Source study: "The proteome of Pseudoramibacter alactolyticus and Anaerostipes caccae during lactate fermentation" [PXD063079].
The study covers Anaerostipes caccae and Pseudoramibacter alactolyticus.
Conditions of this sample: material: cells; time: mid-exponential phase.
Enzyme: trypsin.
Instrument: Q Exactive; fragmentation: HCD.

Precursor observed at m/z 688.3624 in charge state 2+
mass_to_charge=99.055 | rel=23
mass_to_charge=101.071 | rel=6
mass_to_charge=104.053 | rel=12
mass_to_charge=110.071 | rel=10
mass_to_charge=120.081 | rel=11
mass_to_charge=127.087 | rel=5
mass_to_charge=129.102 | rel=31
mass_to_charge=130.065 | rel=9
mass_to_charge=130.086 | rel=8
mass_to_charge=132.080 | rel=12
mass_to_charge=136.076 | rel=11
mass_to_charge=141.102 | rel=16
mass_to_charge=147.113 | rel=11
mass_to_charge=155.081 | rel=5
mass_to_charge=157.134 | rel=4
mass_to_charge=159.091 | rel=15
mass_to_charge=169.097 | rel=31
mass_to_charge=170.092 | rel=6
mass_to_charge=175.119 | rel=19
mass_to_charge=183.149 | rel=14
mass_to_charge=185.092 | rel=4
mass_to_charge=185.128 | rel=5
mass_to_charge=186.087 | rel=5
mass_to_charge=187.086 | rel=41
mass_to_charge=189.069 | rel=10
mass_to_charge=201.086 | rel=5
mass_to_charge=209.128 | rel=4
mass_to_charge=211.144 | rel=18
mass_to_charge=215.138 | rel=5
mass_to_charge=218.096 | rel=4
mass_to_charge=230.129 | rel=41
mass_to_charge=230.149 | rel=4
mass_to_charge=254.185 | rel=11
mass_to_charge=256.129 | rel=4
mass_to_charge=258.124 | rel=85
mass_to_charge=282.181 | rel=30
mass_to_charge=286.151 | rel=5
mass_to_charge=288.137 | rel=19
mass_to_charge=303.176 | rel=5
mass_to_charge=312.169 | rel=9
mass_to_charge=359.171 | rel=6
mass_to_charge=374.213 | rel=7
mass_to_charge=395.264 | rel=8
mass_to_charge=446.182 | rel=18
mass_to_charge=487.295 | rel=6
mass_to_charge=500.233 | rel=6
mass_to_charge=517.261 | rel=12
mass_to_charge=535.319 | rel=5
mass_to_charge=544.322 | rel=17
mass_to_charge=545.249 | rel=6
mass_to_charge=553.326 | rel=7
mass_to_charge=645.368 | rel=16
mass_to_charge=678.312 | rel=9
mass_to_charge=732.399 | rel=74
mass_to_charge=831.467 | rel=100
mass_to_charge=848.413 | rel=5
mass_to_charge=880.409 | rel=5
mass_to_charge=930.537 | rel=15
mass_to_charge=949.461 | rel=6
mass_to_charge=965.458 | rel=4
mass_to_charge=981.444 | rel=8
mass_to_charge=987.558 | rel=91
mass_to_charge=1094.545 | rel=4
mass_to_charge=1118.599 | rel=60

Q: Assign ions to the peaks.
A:
y1 +R: 175.12
y2 +Q: 303.18
y3 +A: 374.21
y4 +L: 487.30
y5 +G: 544.32
y6 +T: 645.37
y7 +S: 732.40
y8 +V: 831.47
y9 +V: 930.54
y10 +G: 987.56
y11 +M: 1118.60
b2 +AW: 258.12
b4 +MG: 446.18
b5 +V: 545.25
y2-17: 286.15
a2: 230.13
a5: 517.26
int LA-28: 157.13
int LA: 185.13
int MG: 189.07
int MGV: 288.14
imm(Q): 101.07
imm(M): 104.05
imm(W): 159.09

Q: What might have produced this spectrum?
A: AWMGVVSTGLAQR
Assignment confidence: very high, 99%
Runners-up: none

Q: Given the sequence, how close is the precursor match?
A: We calculate m/z 688.3612, so the error is +1.8 ppm.